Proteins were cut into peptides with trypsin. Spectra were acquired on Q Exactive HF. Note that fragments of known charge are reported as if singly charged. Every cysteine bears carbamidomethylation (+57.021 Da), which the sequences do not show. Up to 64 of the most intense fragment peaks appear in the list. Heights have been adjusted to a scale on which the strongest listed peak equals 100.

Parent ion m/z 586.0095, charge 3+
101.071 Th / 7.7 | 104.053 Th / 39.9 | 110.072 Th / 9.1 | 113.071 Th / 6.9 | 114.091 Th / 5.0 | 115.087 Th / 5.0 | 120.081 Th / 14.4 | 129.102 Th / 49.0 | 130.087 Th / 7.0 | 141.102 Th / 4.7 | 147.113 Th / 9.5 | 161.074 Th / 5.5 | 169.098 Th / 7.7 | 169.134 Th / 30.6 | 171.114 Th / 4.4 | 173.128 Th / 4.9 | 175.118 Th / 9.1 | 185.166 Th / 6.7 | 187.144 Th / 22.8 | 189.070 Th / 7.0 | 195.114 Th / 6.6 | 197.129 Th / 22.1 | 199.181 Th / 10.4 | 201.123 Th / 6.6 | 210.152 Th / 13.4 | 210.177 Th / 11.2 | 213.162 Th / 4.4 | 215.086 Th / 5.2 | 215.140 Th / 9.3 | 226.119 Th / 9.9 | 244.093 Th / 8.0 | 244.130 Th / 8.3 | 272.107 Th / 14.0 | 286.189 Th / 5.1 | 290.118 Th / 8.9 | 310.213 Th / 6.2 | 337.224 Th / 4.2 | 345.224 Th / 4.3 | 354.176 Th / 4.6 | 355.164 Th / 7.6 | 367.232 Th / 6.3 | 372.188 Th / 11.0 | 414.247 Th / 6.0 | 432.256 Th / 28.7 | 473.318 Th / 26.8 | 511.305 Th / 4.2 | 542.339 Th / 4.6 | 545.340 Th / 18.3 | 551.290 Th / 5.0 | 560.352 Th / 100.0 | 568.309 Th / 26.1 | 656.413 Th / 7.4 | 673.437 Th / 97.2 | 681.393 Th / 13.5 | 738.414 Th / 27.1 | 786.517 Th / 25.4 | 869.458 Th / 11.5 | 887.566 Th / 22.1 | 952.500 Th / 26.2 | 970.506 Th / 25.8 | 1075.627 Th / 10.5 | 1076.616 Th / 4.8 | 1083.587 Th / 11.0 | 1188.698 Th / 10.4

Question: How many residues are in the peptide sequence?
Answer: Residue count: 16.

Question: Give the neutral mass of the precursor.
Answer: Applying (m/z − 1.00728) × 3 yields 1755.007 Da.

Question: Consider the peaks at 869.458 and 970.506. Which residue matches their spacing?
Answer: For a gap of 101.048, the match is threonine (T), with residue mass 101.048.

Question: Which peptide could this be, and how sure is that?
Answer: KDQPVIGMTILSGLRK
Reliability: 99%

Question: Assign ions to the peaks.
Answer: 560.352 = y5; 673.437 = y6; 129.102 = y1-H2O; 104.053 = Imm-M; 169.134 = int. PV-CO; 738.414 = b7; 473.318 = y4; 952.500 = b9-H2O; 568.309 = b5; 970.506 = b9; 786.517 = y7; 187.144 = int. TI-CO; 887.566 = y8; 197.129 = int. PV; 272.107 = int. GMT-H2O; 681.393 = b6; 869.458 = b8; 372.188 = b3; 1083.587 = b10; 1075.627 = y10; 1188.698 = y11; 226.119 = b2-H2O; 147.113 = y1; 215.140 = int. TI; 290.118 = int. GMT; 244.130 = b2; 244.093 = int. DQ; 101.071 = Imm-Q; 355.164 = b3-NH3; 656.413 = y6-NH3; 130.087 = y1-NH3; 189.070 = int. GM; 185.166 = int. VI-CO; 201.123 = int. LS; 367.232 = int. PVIG; 310.213 = int. PVI; 414.247 = int. SGLR; 161.074 = int. GM-CO; 286.189 = y2-NH3; 551.290 = b5-NH3; 173.128 = int. LS-CO; 354.176 = b3-H2O; 542.339 = y5-H2O; 171.114 = int. IG; 213.162 = int. VI; 337.224 = y6++

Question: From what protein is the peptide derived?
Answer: DUF2147 domain-containing protein (H16_A3181, Q0K6W5), residues 85 to 100.